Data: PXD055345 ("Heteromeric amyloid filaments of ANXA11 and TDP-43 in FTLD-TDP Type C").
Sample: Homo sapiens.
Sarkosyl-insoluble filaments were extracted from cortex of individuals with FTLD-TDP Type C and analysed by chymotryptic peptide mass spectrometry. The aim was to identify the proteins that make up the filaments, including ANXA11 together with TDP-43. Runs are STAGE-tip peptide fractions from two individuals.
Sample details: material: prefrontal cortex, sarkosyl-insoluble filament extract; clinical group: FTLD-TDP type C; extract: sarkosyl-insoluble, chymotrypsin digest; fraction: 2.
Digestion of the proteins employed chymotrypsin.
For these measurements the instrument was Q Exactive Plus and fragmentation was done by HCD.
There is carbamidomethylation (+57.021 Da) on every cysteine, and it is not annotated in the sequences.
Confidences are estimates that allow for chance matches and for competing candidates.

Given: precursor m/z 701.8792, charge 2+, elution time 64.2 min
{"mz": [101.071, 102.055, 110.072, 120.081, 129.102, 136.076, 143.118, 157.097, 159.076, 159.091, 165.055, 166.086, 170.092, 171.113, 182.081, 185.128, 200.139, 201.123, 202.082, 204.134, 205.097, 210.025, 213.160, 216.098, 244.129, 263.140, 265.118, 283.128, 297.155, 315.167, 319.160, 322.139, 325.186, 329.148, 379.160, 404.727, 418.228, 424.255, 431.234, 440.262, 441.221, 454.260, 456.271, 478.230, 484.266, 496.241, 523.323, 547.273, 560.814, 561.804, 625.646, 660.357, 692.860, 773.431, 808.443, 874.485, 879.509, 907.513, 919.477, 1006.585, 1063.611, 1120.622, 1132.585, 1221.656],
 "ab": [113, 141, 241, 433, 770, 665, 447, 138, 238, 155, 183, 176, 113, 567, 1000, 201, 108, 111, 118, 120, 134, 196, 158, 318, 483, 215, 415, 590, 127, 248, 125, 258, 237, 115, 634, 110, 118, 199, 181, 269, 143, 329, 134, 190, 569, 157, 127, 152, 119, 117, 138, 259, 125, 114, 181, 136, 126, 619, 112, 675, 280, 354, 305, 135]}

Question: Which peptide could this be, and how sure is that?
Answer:
  AKFHPNLVVGGTY, probability 99%

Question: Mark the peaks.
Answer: 110.072: imm H, 120.081: imm F, 129.102: internal-VG-CO, 136.076: imm Y, 157.097: internal-VG, 159.076: internal-GT, 182.081: y1, 200.139: b2, 213.160: internal-LV, 216.098: internal-GGT, 265.118: y2-H2O, 283.128: y2, 315.167: internal-VGGT, 322.139: y3-H2O, 325.186: internal-PNL, 379.160: y4-H2O, 404.727: b7^2, 424.255: internal-PNLV, 454.260: b8^2, 456.271: a4, 478.230: y5-H2O, 484.266: b4, 496.241: y5, 523.323: internal-PNLVV, 560.814: b11^2, 808.443: b7, 907.513: b8, 919.477: y9, 1006.585: b9, 1063.611: b10, 1120.622: b11

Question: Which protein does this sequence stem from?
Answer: Cytoplasmic dynein 1 intermediate chain 2 (DYNC1I2, Q13409), residues 341 to 353.